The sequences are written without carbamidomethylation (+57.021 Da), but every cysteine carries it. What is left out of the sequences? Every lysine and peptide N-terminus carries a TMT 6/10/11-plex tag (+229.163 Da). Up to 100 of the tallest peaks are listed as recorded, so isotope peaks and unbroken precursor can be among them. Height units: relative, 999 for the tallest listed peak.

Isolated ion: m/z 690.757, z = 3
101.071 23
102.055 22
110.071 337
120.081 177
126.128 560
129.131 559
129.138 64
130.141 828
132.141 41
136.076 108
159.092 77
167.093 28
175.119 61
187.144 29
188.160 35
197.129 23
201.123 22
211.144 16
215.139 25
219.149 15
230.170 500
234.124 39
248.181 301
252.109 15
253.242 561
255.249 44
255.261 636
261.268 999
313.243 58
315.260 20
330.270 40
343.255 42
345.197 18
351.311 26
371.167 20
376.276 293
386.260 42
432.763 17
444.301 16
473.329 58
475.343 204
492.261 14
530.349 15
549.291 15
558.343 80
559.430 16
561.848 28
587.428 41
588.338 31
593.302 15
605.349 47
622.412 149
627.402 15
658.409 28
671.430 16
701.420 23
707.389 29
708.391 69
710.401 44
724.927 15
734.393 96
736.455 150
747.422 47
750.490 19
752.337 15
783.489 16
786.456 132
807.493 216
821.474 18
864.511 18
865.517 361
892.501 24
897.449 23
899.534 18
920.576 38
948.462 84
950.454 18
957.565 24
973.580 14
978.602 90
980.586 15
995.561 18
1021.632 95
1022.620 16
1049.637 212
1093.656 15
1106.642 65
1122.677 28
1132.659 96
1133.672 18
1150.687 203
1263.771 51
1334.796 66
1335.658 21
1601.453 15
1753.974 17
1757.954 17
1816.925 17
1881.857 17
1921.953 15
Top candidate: KYDLATLANFVK - very strong, 99%
Matched intensity: 49%
Cleavages seen: 11 of 11
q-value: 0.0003
Matched peaks:
376.276  y1
475.343  y2
622.412  y3
736.455  y4
807.493  y5
920.576  y6
1021.632  y7
587.428  b1
750.490  b2
865.517  b3
978.602  b4
1049.637  b5
1150.687  b6
1263.771  b7
1334.796  b8
724.927  b9^2
559.430  a1
120.081  imm F
136.076  imm Y
230.170  whole tag
126.128  tag reporter
129.131  tag reporter
129.138  tag reporter
130.141  tag reporter

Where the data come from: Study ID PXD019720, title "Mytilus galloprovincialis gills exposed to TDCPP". Sample from Mytilus galloprovincialis. The sample: run type: fraction series; material: gills; mixed conditions: control, solvent control (acetone) and TDCPP 10 µg/L at 7 and 28 days; extract: high pH reversed-phase peptide fraction; fraction: fraction 8. For digestion, trypsin was used. Which instrument? LTQ Orbitrap Elite.